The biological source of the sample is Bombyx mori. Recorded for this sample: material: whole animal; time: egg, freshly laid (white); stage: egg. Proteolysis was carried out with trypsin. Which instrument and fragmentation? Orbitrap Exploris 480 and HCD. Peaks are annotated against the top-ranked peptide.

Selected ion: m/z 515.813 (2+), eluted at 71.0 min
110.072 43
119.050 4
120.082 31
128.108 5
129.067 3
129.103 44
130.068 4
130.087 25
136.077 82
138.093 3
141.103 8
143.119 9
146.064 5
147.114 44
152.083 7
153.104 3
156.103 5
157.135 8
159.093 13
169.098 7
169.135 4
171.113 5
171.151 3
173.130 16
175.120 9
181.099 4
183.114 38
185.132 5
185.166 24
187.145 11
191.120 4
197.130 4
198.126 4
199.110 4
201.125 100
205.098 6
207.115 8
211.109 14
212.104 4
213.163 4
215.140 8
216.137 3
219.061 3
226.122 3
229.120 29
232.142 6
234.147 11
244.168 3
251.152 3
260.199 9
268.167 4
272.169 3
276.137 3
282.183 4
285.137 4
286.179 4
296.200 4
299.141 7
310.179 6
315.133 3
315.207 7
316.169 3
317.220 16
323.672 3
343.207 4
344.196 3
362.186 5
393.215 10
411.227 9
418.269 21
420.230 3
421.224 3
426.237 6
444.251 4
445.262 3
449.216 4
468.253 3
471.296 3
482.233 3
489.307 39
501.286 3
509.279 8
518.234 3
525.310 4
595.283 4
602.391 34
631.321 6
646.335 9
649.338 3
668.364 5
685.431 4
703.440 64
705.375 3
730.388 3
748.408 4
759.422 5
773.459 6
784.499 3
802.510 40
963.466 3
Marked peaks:
147.114  y1
260.199  y2
317.220  y3
418.269  y4
489.307  y5
602.391  y6
703.440  y7
802.510  y8
229.120  b2
129.103  y1-H2O
130.087  y1-NH3
471.296  y5-H2O
685.431  y7-H2O
784.499  y8-H2O
211.109  b2-H2O
310.179  b3-H2O
411.227  b4-H2O
201.125  a2
143.119  GI-CO internal
171.113  GI internal
187.145  TL-CO internal
197.130  TL-H2O internal
215.140  TL internal
268.167  TLA-H2O internal
286.179  TLA internal
Sequence: EVVTLATGIK
Assignment confidence: 99%
Modified residues: none
Bond coverage: 8 of 9
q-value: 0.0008
Observed mass: 1029.611 Da